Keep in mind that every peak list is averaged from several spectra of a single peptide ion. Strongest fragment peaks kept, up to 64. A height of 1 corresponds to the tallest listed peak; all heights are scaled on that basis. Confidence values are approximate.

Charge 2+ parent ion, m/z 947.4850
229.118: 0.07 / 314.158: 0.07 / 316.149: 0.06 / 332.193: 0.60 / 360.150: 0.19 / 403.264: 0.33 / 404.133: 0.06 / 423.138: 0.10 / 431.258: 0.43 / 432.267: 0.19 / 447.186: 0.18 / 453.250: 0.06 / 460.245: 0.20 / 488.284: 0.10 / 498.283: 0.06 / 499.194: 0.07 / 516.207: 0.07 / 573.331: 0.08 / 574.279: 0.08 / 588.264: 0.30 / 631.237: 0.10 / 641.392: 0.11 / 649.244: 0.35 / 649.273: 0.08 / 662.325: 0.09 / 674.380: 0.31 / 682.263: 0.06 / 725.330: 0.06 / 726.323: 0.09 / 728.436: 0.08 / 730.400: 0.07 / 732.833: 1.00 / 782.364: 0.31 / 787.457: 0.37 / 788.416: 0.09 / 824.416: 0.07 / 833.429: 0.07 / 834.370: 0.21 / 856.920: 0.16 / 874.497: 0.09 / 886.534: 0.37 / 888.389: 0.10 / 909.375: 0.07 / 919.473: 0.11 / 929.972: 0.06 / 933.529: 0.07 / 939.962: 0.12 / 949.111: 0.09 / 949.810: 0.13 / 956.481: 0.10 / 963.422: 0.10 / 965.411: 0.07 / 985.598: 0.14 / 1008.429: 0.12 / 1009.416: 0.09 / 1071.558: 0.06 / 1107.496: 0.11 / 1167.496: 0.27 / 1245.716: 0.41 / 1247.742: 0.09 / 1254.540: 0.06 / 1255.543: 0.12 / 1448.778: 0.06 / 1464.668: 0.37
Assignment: DLMSSDPYVVLTLGQQK
Chance of being right: 0.98
Also possible: none
Chemical formula: C83H136N20O28S
Calculated mass: 1892.9554 Da
Explained intensity: 33%
Interpreted peaks: 460.245 [y4] | 573.331 [y5] | 674.380 [y6] | 787.457 [y7] | 886.534 [y8] | 985.598 [y9] | 1245.716 [y11] | 833.429 [y15^2+] | 229.118 [b2] | 360.150 [b3] | 447.186 [b4] | 649.244 [b6] | 909.375 [b8] | 1008.429 [b9] | 1107.496 [b10] | 824.416 [y15-H2O^2+] | 516.207 [b5-H2O] | 631.237 [b6-H2O] | 1009.416 [b9 isotope]

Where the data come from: Organism of origin: Zea mays. Fragmentation was carried out by CID.